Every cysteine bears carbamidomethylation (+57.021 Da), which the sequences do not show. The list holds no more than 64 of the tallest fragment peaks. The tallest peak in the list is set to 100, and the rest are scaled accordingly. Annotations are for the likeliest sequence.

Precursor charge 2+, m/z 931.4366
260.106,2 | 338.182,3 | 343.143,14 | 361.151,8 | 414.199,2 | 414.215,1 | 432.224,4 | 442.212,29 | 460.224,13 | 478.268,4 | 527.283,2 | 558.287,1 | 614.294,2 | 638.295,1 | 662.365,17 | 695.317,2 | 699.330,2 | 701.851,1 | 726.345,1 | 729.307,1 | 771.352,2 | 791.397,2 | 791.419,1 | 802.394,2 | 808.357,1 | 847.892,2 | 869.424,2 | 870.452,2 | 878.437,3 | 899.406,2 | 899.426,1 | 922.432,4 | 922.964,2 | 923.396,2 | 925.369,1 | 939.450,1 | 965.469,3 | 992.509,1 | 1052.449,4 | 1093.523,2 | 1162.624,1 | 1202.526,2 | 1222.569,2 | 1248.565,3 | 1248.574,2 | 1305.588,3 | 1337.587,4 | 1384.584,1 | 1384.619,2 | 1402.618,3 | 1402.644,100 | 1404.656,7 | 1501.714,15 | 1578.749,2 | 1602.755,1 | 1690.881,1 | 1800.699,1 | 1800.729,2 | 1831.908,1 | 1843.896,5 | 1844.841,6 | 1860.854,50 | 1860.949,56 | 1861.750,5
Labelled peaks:
| m/z | ion |
|---|---|
| 478.268 | y4 |
| 638.295 | y5 +C |
| 695.317 | y6 +G |
| 923.396 | y8 +NN |
| 1052.449 | y9 +E |
| 1248.565 | y11 +PV |
| 1305.588 | y12 +G |
| 1402.644 | y13 +P |
| 1501.714 | y14 +V |
| 1602.755 | y15 +T |
| 260.106 | b2 +CV |
| 361.151 | b3 +T |
| 460.224 | b4 +V |
| 614.294 | b6 +PG |
| 939.450 | b9 +PVE |
| 1384.584 | b13 |
| 1384.619 | y13-H2O |
| 343.143 | b3-H2O |
| 442.212 | b4-H2O |
| 432.224 | a4 |
| 922.432 | precursor-H2O++ |
First choice: CVTVPGPVENNGCPYAK (0.99)
Mods: only the fixed ones
Matched intensity: 51%
Backbone bonds with an ion: 10 of 16
Measured neutral mass: 1860.859 Da

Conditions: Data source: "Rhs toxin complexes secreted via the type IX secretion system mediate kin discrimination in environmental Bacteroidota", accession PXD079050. The analysed material came from Chryseobacterium nematophagum. Peptides were produced with trypsin as the protease. Instrument used: timsTOF HT.